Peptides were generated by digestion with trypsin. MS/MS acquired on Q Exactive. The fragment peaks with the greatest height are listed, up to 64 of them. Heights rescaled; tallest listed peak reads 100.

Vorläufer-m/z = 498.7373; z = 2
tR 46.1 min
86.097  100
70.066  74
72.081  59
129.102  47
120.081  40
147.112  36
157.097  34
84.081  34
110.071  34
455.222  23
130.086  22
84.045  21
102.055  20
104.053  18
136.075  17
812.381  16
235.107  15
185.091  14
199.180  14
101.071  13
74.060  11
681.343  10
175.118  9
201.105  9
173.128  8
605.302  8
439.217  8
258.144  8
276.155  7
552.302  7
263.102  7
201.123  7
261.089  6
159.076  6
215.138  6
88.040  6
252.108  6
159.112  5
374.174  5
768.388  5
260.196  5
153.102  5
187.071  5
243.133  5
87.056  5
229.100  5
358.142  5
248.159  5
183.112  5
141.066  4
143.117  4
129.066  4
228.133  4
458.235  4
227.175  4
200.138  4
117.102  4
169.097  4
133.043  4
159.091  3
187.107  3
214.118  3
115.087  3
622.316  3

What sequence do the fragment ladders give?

A precursor at m/z 498.7373 with charge 2+ means a neutral mass of 995.460 Da.

y ladder (C-terminus first), start = water + proton (19.018):
y1 147.112: +128.094 = K
y2 276.155: +129.043 = E
y3 439.217: +163.062 = Y
y4 552.302: +113.085 = L/I
y5 681.343: +129.041 = E
y6 812.381: +131.038 = M
Intact peptide (MH+) less the final y ion: 184.09 = perhaps P + S (order unknown)

Sequence with mass gaps: <184.09>MELYEK. Read L as L or I.

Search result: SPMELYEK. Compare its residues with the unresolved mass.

184.09 = SP (calculated 184.085)
Its calculated mass is 995.463 Da, and the precursor gives 995.460.

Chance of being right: 99%
Marked peaks:
- 86.097: imm. L/I
- 70.066: imm. P
- 129.102: y1-H2O+
- 147.112: y1+
- 157.097: a2+
- 84.081: imm. K-NH3
- 455.222: y7++
- 130.086: y1-NH3+
- 84.045: imm. E-H2O
- 102.055: imm. E
- 104.053: imm. M
- 136.075: imm. Y
- 812.381: y6+
- 185.091: b2+
- 681.343: y5+
- 201.105: internal-PM-CO
- 439.217: y3+
- 258.144: y2-H2O+
- 276.155: y2+
- 552.302: y4+
- 261.089: internal-ME
- 215.138: internal-EL-CO
- 374.174: internal-MEL
- 243.133: internal-EL
- 229.100: internal-PM
- 358.142: internal-PME